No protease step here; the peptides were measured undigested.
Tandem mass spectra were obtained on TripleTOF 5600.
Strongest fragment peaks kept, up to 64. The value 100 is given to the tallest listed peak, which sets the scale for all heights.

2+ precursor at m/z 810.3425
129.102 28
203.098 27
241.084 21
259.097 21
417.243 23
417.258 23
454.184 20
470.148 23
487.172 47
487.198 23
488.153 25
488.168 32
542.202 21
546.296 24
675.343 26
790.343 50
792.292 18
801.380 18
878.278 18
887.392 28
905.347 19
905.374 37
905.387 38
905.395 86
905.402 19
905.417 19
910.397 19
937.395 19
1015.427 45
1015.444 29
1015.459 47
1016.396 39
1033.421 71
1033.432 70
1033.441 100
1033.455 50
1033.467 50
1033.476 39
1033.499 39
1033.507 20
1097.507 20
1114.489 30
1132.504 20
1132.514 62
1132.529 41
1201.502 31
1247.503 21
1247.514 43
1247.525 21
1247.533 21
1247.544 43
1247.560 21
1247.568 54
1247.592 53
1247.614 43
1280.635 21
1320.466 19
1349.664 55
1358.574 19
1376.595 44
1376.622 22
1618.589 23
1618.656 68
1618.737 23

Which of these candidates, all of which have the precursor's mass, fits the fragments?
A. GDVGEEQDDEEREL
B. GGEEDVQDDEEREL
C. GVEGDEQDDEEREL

(B)
Totals of matched b and y ions: 6 for A, 10 for B and 6 for C.

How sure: 0.99
Annotation:
mz,ion
417.243,y3
470.148,b5-H2O
488.168,b5
546.296,y4
675.343,y5
790.343,y6
887.392,y7-H2O
905.387,y7
1015.427,y8-H2O
1016.396,y8-NH3
1033.441,y8
1114.489,y9-H2O
1132.514,y9
1247.544,y10
1358.574,y11-H2O
1376.595,y11